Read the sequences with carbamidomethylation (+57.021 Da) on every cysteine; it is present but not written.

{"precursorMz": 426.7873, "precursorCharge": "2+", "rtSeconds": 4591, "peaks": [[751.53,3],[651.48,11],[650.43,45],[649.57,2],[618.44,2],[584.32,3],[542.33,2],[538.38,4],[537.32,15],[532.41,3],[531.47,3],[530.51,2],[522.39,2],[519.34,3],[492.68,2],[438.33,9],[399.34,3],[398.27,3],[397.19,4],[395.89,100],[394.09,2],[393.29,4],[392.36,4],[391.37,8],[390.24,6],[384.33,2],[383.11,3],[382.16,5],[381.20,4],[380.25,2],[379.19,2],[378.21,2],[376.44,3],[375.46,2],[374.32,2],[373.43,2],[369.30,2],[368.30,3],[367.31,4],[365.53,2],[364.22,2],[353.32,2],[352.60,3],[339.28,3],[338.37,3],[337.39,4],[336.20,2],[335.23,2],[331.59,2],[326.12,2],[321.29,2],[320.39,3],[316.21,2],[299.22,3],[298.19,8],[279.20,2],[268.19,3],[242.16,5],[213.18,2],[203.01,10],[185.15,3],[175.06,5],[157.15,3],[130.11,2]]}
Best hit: TTLVGIIK(+8.01) (0.99)
Mods: a heavy SILAC label on K8
Chemical formula: C33[13C]6H73N7[15N]2O11
Matched intensity: 34%
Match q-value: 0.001
Organism: Homo sapiens
Observed mass: 851.560 Da
Matched peaks:
mz,ion
175.06,a2
203.01,b2
268.19,y2
298.19,b3-H2O
316.21,b3
364.22,y3-NH3
381.20,y3
397.19,b4-H2O
438.33,y4
537.32,y5
538.38,y5 M+1
650.43,y6
651.48,y6 M+1
751.53,y7

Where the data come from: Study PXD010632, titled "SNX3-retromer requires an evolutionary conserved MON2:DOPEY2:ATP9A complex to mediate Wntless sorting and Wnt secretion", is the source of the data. Organism of origin: Homo sapiens. Conditions of this sample: strain: RPE-1; material: cell lysate; extract: GFP nanotrap immunoprecipitation; silac channels: GFP (light), GFP-SNX3 (medium), GFP-SNX12 (heavy). The protein sample was treated with trypsin for digestion. The fragmentation method was CID, and the measurements were made on LTQ Orbitrap Velos. Fragment masses are of low resolution, good to about 0.5 m/z.